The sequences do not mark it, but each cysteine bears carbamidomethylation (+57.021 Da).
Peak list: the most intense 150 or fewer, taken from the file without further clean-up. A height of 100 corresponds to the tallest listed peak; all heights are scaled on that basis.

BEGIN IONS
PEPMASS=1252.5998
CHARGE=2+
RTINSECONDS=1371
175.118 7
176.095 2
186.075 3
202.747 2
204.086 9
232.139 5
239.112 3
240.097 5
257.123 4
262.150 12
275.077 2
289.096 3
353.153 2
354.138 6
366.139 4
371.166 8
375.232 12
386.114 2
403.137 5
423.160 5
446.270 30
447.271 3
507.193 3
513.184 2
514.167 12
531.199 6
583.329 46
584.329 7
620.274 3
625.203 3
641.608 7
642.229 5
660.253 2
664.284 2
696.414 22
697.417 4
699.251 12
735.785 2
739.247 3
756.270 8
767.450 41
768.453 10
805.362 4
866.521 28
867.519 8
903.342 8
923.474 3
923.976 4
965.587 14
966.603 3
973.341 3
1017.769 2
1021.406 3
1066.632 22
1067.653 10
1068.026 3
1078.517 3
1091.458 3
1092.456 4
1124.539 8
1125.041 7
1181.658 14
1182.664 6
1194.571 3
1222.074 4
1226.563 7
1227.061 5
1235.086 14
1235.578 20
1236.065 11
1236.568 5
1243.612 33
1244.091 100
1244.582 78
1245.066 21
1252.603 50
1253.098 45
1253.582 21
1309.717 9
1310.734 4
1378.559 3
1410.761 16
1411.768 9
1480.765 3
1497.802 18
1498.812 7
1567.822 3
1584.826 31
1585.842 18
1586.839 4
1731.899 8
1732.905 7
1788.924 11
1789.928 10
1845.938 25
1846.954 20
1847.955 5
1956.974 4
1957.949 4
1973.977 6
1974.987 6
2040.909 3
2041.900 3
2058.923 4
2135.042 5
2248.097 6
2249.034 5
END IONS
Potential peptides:
- QQNCQGGFSSTQDTVVALHALSR, 99%
Monoisotopic mass: 2503.1874 Da | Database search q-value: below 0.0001 | From protein: Alpha-2-macroglobulin (A2M, Q7SIH1) | Species: Bos taurus | Measured neutral mass: 2503.185 Da
Annotation:
y1 175.118
b2-H2O 239.112
b2-NH3 240.097
b2 257.123
y2 262.150
CQ internal 289.096
b3-H2O 353.153
b3-NH3 354.138
b3 371.166
y3 375.232
QNC internal 403.137
y4 446.270
y4 iso1 447.271
b4-H2O 513.184
b4-NH3 514.167
b4 531.199
y5 583.329
y5 iso1 584.329
b5-NH3 642.229
y6 696.414
y6 iso1 697.417
b6-NH3 699.251
b7-NH3 756.270
y7 767.450
y7 iso1 768.453
y8 866.521
y8 iso1 867.519
b8-NH3 903.342
y18^2 923.474
y18^2 iso1 923.976
y9 965.587
y10 1066.632
y21^2 1124.539
y21^2 iso1 1125.041
y11 1181.658
y11 iso1 1182.664
precursor-NH3^2 1244.091
precursor^2 1252.603
precursor^2 iso1 1253.098
y12 1309.717
y13 1410.761
y13 iso1 1411.768
y14-NH3 1480.765
y14 1497.802
y14 iso1 1498.812
y15 1584.826
y15 iso1 1585.842
y15 iso2 1586.839
y16 1731.899
y16 iso1 1732.905
y17 1788.924
y17 iso1 1789.928
y18 1845.938
y18 iso1 1846.954
y18 iso2 1847.955
y19-NH3 1956.974
b19-H2O 2040.909
b19-H2O iso1 2041.900
b19 2058.923

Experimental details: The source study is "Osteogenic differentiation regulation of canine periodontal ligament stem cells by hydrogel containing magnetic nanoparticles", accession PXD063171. The biological source of the sample is Canis lupus lupus. Conditions of this sample: material: periodontal ligament stem cells. Digestion: trypsin. The data come from Q Exactive.